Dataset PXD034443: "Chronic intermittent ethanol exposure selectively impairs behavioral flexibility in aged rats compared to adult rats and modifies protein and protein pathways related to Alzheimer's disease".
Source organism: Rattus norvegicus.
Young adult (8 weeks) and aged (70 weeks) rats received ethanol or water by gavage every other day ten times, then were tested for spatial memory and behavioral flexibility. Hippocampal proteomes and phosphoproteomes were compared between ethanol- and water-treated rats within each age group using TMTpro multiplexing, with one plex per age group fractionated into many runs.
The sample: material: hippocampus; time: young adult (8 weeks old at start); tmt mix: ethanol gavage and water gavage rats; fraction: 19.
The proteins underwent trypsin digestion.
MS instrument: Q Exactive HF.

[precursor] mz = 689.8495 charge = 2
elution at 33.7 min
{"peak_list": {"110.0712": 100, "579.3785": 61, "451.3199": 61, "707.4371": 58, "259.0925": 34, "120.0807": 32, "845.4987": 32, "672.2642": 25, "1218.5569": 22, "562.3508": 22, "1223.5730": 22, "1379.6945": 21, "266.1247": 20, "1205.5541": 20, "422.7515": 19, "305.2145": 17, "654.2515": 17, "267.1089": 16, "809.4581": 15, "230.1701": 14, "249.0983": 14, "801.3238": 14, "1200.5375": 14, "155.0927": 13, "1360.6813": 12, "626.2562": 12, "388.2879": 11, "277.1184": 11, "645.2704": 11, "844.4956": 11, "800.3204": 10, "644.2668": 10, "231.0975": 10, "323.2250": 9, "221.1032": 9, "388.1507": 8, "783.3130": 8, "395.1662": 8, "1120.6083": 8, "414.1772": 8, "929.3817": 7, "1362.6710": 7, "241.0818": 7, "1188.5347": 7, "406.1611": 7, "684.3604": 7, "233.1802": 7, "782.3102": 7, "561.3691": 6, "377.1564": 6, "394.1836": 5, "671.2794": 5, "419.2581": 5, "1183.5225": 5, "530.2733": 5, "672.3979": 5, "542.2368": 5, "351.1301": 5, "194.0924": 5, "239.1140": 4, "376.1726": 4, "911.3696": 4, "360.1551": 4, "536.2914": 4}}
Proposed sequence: EEFEHQQK[TMTpro]
Confidence: secure, 99%
Modified residues: a TMTpro tag on K8
Theoretical neutral mass: 1377.6849 Da
Precursor mass error: -0.4 ppm
Intensity explained: 65%
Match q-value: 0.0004
Order not fixed by the main ion series: none
Annotation: 110.0712 is H immonium, 120.0807 is F immonium, 231.0975 is a2, 239.1140 is internal EH-CO, 241.0818 is b2-H2O, 249.0983 is internal EH-H2O, 259.0925 is b2, 266.1247 is internal HQ, 267.1089 is internal EH, 277.1184 is internal EF, 305.2145 is tag ion, 377.1564 is internal EHQ-H2O, 388.1507 is b3-H2O, 394.1836 is internal HQQ, 395.1662 is internal EHQ, 406.1611 is b3, 414.1772 is internal FEH, 422.7515 is y4^2, 451.3199 is y1, 542.2368 is internal FEHQ, 561.3691 is y2-H2O, 562.3508 is y2-NH3, 579.3785 is y2, 644.2668 is a5, 654.2515 is b5-H2O, 672.2642 is b5, 707.4371 is y3, 782.3102 is b6-H2O, 800.3204 is b6, 844.4956 is y4, 1120.6083 is y6